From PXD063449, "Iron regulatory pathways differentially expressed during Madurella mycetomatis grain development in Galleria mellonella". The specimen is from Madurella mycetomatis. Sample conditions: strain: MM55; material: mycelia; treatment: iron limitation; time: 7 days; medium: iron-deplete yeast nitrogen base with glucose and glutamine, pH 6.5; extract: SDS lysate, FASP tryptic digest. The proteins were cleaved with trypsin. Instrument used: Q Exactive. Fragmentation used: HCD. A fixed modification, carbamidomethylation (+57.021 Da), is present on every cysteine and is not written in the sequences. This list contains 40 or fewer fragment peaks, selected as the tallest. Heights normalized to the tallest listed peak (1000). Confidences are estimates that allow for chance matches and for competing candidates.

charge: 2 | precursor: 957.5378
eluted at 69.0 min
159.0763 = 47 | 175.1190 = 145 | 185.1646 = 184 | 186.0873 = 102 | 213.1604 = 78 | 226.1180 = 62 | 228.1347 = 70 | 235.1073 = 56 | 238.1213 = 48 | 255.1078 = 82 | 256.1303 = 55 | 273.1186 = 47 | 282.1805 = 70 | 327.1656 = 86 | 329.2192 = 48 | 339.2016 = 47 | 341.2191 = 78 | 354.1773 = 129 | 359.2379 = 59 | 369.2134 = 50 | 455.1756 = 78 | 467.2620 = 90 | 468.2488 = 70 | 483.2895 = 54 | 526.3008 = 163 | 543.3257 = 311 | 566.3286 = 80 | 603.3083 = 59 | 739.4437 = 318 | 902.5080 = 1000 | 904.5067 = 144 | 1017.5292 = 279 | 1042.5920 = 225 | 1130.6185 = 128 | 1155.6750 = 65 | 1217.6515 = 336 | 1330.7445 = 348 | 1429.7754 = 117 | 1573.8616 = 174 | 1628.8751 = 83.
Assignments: 902.5080 y8, 1330.7445 y12, 1217.6515 y11, 739.4437 y7, 543.3257 y5, 1017.5292 y9, 185.1646 a2, 1573.8616 y15, 526.3008 y5-NH3, 175.1190 y1, 1130.6185 y10, 186.0873 internal QG, 467.2620 b5-H2O, 255.1078 internal QGS-H2O, 566.3286 b6-H2O, 341.2191 b3, 213.1604 b2, 468.2488 b5-NH3, 228.1347 internal VQ, 359.2379 y3, 256.1303 internal PSA, 369.2134 internal PSAI, 273.1186 internal QGS, 159.0763 internal SA
Peptide: LVQGSVLSIDYPVPSAIR
Probability correct: 99%
Modifications: none
Intensity explained: 76%
Bonds covered: 11 of 17
Observed mass: 1913.061 Da
Order taken from the database: L1-V2, G4-V6, P12-V13, P14-S15, A16-I17